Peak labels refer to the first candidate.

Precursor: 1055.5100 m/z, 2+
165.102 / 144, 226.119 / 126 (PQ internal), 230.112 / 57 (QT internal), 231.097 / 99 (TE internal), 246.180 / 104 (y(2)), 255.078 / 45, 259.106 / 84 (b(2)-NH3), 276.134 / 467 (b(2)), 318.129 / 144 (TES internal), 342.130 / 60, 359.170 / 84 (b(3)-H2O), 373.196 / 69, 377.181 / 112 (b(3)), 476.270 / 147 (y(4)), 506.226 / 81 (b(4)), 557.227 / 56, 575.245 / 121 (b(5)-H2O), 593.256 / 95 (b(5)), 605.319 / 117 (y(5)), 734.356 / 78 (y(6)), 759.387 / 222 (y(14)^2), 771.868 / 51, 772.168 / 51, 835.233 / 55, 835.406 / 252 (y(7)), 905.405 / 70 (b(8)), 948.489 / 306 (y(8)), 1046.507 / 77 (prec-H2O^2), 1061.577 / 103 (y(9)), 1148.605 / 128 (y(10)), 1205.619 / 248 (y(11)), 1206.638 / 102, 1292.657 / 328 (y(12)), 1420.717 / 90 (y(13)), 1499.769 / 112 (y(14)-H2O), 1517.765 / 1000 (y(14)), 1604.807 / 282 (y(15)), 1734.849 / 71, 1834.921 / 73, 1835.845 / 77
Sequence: FQTESPQSGSILTEETEVK (secure)
Elemental formula: C90H144N22O36
Bond coverage: 15 of 18
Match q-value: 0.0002
Protein: Pre-B-cell leukemia transcription factor-interacting protein 1 (PBXIP1, Q96AQ6)
Protein positions: 63-81
Measured neutral mass: 2109.005 Da
Cleavage: one end was not made by the enzyme

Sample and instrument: organism=Homo sapiens. The sample: material: retinal pigment epithelium, organelle-enriched fraction; clinical group: early AMD (Minnesota Grading System stage 2). Peptides were generated by digestion with trypsin. The spectra were recorded on Orbitrap Fusion Lumos.